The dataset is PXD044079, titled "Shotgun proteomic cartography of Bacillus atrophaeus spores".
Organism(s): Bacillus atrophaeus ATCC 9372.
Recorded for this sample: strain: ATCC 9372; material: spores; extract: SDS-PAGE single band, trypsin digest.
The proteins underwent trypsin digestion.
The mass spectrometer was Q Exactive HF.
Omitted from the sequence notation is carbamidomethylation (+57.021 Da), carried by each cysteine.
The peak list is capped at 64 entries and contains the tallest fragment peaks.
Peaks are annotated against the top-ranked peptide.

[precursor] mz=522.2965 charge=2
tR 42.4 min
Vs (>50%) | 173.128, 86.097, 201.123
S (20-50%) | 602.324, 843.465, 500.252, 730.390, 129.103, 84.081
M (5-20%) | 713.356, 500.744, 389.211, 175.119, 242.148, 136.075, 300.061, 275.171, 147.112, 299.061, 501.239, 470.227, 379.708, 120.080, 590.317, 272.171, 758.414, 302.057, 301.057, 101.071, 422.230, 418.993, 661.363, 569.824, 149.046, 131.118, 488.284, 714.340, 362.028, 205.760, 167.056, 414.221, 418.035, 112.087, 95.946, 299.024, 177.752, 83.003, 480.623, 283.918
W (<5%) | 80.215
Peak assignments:
y1: 147.112
y3: 275.171
y4: 389.211
y5: 488.284
y6: 602.324
y8: 843.465
b2: 201.123
y1-H2O: 129.103
y7-NH3: 713.356
a2: 173.128
int IQ: 242.148
imm(K-NH3): 84.081
imm(L/I): 86.097
imm(Q): 101.071
Candidate sequences:
#1 SIIQNVNGAK, probability 99%
Theoretical neutral mass: 1042.5771 Da
Mass error: +1.3 ppm
Intensity explained: 57%
Source protein: RNA methyltransferase (BATR1942_01625, A0ABM5LU84)
Precursor neutral mass: 1042.578 Da
Residues the ladder does not order: S1-I2, I3-Q4, G8-A9